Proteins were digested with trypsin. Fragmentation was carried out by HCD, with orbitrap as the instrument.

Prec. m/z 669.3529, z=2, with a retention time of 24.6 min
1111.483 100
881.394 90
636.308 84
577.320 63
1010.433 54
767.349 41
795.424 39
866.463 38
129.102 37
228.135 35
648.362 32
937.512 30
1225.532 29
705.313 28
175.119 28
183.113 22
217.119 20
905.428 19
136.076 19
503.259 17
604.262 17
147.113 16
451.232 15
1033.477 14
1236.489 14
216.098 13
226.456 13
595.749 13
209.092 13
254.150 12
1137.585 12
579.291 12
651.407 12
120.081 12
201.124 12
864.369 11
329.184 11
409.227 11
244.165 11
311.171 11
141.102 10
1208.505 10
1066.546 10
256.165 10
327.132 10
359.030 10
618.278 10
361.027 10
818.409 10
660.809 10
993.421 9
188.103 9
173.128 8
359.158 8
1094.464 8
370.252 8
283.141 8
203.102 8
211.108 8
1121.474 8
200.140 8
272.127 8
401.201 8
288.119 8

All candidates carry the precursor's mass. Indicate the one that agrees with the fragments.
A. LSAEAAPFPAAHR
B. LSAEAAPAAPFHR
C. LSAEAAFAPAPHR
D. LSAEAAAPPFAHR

Option C: LSAEAAFAPAPHR. Looking at matched b and y ions, we get 8 for A, 8 for B, 11 for C and 8 for D.

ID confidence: very high, 99%
Peak annotations: 175.119 y1 +R; 409.227 y3 +PH; 577.320 y5 +PA; 648.362 y6 +A; 795.424 y7 +F; 866.463 y8 +A; 937.512 y9 +A; 1066.546 y10 +E; 1137.585 y11 +A; 201.124 b2 +LS; 401.201 b4 +AE; 183.113 b2-H2O; 254.150 b3-H2O; 173.128 a2; 244.165 a3; 272.127 int(AEA); 288.119 int(SAE); 359.158 int(SAEA); 120.081 F immonium
Likely also present: INTENMGQFER (2+, m/z 669.81): 228.135 b2; 329.184 b3; 451.232 y3; 579.291 y4; 636.308 y5; 767.349 y6; 881.394 y7; 1010.433 y8; 1111.483 y9; 1225.532 y10